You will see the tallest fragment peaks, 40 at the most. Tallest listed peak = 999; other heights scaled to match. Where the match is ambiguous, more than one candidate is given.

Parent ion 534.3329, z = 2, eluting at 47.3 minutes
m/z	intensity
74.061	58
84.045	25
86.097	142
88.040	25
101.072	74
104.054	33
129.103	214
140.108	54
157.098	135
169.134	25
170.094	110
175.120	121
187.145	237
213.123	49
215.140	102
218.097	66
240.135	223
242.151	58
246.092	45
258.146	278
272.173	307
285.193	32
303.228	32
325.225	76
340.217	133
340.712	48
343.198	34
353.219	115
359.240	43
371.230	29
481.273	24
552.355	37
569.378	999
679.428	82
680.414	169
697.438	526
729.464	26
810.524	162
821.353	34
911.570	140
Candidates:
- GVTIQPLK[Propionyl]R: 0.90
Modified residues: propionylation on K8
Calculated monoisotopic mass: 1066.6499 Da
Matched intensity: 79%
Cleavages seen: 6 of 8
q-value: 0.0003
Protein: Large ribosomal subunit protein uL15m (MRPL15, Q9P015)
Protein positions: 126-134
Organism: Homo sapiens
Precursor neutral mass: 1066.651 Da
Stretches of unproven order: G1-V2, P6-L7
Annotation:
ion	m/z
immonium T	74.06
immonium Q-NH3	84.05
immonium L/I	86.10
immonium Q	101.07
a2	129.10
b2	157.10
y1	175.12
int TI-CO	187.15
int TI	215.14
b3-H2O	240.14
int IQ	242.15
b3	258.15
y4 2+	285.19
y5-NH3 2+	340.71
int TIQ	343.20
b4-H2O	353.22
y2	359.24
b4	371.23
b5-H2O	481.27
y4-NH3	552.36
y4	569.38
y5-NH3	680.41
y5	697.44
y6	810.52
y7	911.57

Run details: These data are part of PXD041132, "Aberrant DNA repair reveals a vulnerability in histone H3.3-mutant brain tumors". Organism: Homo sapiens. Sample conditions: strain: U2OS; material: cells (histone gel bands from total extract). The protease used was trypsin. MS instrument: Q Exactive HF | fragmentation: HCD.